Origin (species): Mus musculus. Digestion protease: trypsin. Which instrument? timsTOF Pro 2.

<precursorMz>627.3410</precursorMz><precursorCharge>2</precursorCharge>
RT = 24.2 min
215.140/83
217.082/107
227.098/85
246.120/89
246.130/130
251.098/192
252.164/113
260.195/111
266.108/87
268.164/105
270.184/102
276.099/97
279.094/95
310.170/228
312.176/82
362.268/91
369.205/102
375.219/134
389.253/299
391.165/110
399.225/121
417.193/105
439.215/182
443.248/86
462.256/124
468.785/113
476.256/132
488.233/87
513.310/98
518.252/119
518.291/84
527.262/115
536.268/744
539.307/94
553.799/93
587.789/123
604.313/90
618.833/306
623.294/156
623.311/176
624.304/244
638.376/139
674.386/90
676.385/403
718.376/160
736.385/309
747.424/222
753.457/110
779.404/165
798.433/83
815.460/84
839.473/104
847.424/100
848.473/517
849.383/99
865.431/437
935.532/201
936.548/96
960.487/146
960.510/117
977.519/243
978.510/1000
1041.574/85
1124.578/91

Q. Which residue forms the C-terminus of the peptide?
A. K = lysine.

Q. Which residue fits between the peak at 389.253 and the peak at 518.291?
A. The peaks are 129.038 apart, matching glutamate (E) with residue mass 129.043.

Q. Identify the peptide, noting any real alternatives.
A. FKIEISPEYK
Confidence: confident

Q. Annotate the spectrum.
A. 310.170 = y2 | 389.253 = b3 | 399.225 = b7-H2O++ | 439.215 = y3 | 443.248 = int IEIS | 518.252 = y4-H2O | 518.291 = b4 | 536.268 = y4 | 553.799 = y9++ | 618.833 = precursor-NH3++ | 623.311 = y5 | 718.376 = y6-H2O | 736.385 = y6 | 798.433 = b7-NH3 | 815.460 = b7 | 847.424 = y7-H2O | 865.431 = y7 | 960.510 = y8-H2O | 978.510 = y8